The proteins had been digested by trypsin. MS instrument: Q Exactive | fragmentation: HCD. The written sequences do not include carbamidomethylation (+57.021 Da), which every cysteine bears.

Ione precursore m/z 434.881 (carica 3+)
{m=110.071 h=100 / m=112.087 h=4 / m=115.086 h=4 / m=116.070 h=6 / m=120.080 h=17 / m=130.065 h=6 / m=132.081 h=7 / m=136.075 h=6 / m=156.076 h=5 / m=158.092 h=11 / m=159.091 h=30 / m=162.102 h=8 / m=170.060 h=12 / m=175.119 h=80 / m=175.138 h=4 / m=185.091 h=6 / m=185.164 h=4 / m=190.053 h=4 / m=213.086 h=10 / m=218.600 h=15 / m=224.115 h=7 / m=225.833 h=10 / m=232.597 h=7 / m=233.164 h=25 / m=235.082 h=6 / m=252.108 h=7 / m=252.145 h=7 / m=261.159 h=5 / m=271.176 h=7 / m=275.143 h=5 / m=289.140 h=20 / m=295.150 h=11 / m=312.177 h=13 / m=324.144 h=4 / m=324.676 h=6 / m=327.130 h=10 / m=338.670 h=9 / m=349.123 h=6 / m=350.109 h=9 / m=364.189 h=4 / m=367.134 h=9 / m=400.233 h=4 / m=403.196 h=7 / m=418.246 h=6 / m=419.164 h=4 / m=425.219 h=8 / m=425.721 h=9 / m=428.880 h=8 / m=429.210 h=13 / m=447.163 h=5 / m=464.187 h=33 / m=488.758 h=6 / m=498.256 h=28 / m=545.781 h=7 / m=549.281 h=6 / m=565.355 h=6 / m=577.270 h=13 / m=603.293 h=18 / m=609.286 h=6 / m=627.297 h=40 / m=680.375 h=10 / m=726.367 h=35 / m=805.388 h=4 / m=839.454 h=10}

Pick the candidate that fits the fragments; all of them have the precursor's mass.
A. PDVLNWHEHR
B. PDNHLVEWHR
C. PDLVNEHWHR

The answer is B.

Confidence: 0.99
Matched peaks:
  175.119 y_1
  312.177 y_2
  498.256 y_3
  627.297 y_4
  726.367 y_5
  839.454 y_6
  488.758 y_7++
  545.781 y_8++
  364.189 y_8+++
  603.293 y_9++
  213.086 b_2
  327.130 b_3
  464.187 b_4
  232.597 b_4++
  577.270 b_5
  289.140 b_5++
  338.670 b_6++
  805.388 b_7
  403.196 b_7++
  158.092 y_1-NH3
  295.150 y_2-NH3
  609.286 y_4-H2O
  447.163 b_4-NH3
  185.091 a_2
  428.880 prec-H2O+++
  429.210 prec-NH3+++
  224.115 NH-CO internal
  252.108 NH internal
  324.144 WH internal
  367.134 DNH internal
  110.071 immonium H
  112.087 immonium R-NH3
  159.091 immonium W